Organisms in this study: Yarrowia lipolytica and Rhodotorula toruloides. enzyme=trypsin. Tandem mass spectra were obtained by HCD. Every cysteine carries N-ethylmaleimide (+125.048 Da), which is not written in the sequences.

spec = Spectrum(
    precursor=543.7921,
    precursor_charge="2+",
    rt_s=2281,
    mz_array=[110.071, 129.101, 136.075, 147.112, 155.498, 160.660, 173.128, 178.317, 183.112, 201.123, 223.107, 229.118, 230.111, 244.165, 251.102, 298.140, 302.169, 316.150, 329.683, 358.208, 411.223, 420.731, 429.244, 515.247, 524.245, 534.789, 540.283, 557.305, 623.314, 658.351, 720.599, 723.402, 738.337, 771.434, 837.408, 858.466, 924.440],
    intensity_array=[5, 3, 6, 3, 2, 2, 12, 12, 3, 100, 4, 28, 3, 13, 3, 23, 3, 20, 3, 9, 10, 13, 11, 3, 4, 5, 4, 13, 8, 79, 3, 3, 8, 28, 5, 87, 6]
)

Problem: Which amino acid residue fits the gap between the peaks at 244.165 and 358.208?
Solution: The step is 114.043; asparagine (N) has residue mass 114.043 and matches it.

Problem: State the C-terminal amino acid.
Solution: Lysine, i.e. K.

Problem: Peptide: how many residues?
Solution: The peptide is 10 residues long.

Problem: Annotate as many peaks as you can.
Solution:
147.112,y1 +K
244.165,y2 +P
358.208,y3 +N
429.244,y4 +A
557.305,y5 +Q
329.683,y6++ +T
771.434,y7 +I
858.466,y8 +S
229.118,b2 +DL
316.150,b3 +S
129.101,y1-H2O
420.731,y8-H2O++
298.140,b3-H2O
411.223,b4-H2O
201.123,a2
534.789,precursor-H2O++
230.111,internal TQ
302.169,internal SIT

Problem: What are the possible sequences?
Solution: DLSITQANPK
ID confidence: very high, 99%
Likely also present: YSVDVGYER (2+, m/z 544.26): b2 251.102, y4 524.245, y5 623.314, y6 738.337, y7 837.408, y8 924.440